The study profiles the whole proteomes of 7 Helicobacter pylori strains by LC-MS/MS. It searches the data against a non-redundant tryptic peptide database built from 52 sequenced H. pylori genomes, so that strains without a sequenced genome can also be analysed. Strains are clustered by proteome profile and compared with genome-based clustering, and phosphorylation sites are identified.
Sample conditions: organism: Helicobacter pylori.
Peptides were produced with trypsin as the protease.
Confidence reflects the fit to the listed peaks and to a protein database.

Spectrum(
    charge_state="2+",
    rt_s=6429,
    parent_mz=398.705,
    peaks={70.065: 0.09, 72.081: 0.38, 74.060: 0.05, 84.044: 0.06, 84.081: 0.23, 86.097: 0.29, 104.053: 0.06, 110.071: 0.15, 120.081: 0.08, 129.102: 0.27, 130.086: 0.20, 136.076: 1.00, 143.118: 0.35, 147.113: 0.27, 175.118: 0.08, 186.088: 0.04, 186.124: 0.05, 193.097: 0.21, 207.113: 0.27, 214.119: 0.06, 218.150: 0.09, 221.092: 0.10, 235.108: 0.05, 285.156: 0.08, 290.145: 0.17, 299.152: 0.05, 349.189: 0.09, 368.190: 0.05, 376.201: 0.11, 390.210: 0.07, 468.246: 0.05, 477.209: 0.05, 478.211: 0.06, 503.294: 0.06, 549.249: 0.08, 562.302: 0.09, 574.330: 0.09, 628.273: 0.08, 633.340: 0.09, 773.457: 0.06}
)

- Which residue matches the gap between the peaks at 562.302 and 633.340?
  Delta = 71.038; match: alanine (A) (residue mass 71.037).

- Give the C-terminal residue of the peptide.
  K = lysine.

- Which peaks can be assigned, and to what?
  147.11 is y1 | 218.15 is y2 | 349.19 is y3 | 562.30 is y5 | 633.34 is y6 | 235.11 is b2 | 129.10 is y1-H2O | 130.09 is y1-NH3 | 207.11 is a2 | 186.09 is internal AN | 186.12 is internal NV-CO | 214.12 is internal NV | 285.16 is internal ANV | 72.08 is imm. V | 84.08 is imm. K-NH3 | 104.05 is imm. M | 136.08 is imm. Y

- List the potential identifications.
  - YANVMAK: confident, 99%